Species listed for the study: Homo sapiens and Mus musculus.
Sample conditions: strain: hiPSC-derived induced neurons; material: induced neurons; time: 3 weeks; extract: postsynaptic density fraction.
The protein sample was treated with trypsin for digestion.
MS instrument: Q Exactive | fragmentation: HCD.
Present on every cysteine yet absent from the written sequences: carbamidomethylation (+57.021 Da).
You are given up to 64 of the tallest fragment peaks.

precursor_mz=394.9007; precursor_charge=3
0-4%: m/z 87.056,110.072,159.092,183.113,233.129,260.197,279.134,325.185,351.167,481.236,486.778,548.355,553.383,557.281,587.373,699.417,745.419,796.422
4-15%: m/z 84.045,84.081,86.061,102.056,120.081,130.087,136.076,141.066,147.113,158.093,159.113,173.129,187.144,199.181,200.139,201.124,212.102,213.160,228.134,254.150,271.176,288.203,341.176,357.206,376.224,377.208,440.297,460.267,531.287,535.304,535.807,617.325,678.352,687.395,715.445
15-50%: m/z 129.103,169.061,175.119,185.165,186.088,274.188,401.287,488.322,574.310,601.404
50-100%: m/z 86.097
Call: LPNLKEVDVR (prob. 0.99)
Modifications: none | Calculated monoisotopic mass: 1181.6768 Da | Share of listed intensity explained: 33% | Backbone bonds with an ion: 7 of 9 | Residues the ladder does not order: E6-D8
Interpreted peaks: 175.119: y1, 274.188: y2, 617.325: y5, 745.419: y6, 486.778: y8 2+, 535.304: y9 2+, 357.206: y9 3+, 325.185: b3, 158.093: y1-NH3, 548.355: b5-H2O, 84.045: imm E-H2O, 84.081: imm K-NH3, 86.097: imm L/I, 87.056: imm N, 102.056: imm E, 535.807: y9 2+ 13C